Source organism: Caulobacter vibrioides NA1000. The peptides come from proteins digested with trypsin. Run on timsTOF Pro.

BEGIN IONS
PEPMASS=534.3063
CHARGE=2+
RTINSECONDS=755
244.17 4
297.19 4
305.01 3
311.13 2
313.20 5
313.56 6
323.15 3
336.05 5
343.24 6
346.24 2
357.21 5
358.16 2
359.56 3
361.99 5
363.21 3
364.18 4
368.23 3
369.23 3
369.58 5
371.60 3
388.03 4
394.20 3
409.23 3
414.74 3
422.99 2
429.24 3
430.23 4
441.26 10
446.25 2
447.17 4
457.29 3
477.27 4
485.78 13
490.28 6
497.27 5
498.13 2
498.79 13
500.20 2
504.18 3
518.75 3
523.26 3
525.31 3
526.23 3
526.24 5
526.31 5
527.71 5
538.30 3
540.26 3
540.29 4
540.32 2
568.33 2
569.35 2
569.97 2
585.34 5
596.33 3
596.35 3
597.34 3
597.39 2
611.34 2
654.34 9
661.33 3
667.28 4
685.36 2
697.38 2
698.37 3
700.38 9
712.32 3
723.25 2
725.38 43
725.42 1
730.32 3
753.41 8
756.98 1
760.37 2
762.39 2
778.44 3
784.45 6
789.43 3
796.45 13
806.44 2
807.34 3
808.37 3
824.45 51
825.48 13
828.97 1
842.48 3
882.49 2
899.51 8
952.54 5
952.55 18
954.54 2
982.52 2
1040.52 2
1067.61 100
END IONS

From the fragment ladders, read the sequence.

Precursor m/z = 534.3063, charge = 2+, neutral mass = 1066.598 Da.

Reading from the C-terminal end, the y series starts at water plus a proton (19.018):
y2 244.17: +225.15 = a gap, perhaps K + P
y3 343.24: +99.07 = V
y? 700.38: +357.14 = an open gap
y? 899.51: +199.13 = a gap, perhaps A + K
Mass difference, last y ion to MH+: 168.10 = a gap, perhaps A + P

b ions in order from the N-terminus, measured from a proton (1.007):
b? 368.23: +367.22 = an open gap
b? 497.27: +129.04 = E
b? 596.35: +99.08 = V
b? 725.38: +129.03 = E
b? 824.45: +99.07 = V
b? 952.55: +128.10 = K
From the last b ion to the whole peptide (MH+ - H2O): 97.04 = P

That gives [168.10 Da][199.13 Da]EVEVKP; these steps do not settle the rest.

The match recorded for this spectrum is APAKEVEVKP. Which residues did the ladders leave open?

AP accounts for the 168.10 gap (calc. 168.090).
AK accounts for the 199.13 gap (calc. 199.132).
Calculated mass 1066.602 Da; observed 1066.598 Da.

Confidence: high
Peak assignments: {"244.17": "y2", "297.19": "PAK internal", "343.24": "y3", "357.21": "KEV internal", "358.16": "EVE internal", "368.23": "b4", "414.74": "y7++", "441.26": "y8-H2O++", "490.28": "y9-NH3++", "497.27": "b5", "498.79": "y9++", "525.31": "parent-H2O++", "596.35": "b6", "654.34": "PAKEVE internal", "700.38": "y6", "725.38": "b7", "796.45": "a8", "806.44": "b8-H2O", "824.45": "b8", "882.49": "y8-NH3", "899.51": "y8", "952.55": "b9", "1067.61": "parent"}